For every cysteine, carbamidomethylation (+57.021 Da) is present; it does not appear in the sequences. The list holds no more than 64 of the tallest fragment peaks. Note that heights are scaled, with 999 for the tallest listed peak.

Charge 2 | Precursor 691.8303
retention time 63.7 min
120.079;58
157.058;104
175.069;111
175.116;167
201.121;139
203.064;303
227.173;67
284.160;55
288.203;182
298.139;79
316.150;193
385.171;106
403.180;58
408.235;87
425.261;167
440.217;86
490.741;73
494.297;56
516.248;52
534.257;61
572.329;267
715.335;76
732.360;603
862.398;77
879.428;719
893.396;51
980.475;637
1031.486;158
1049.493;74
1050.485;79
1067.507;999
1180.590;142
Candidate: SDLSTFCFHLR
Confidence: confident, 99%
Elemental formula: C61H91N17O18S; Theoretical neutral mass: 1381.6449 Da; From protein: Nck-associated protein 1-like (NCKAP1L, P55160); Location: 536-546; Organism: Homo sapiens; Precursor neutral mass: 1381.646 Da
Interpreted peaks: y1 +R 175.116, y2 +L 288.203, y3 +H 425.261, y4 +F 572.329, y5 +C 732.360, y6 +F 879.428, y6^2 440.217, y7 +T 980.475, y7^2 490.741, y8 +S 1067.507, y8^2 534.257, y9 +L 1180.590, b2 +SD 203.064, b3 +L 316.150, b4 +S 403.180, y3-NH3 408.235, y5-NH3 715.335, y6-NH3 862.398, y8-H2O 1049.493, y8-NH3 1050.485, b3-H2O 298.139, b4-H2O 385.171, a2 175.069, internal-LS 201.121, imm. F 120.079

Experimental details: The sample material stems from Homo sapiens. Conditions of this sample: clinical group: histologically normal; time: adult; material: B cells; extract: basic reversed-phase peptide fractionation; method: basic reversed-phase fractionation, LTQ Orbitrap Elite; fraction: 22. Ion dissociation was performed by HCD.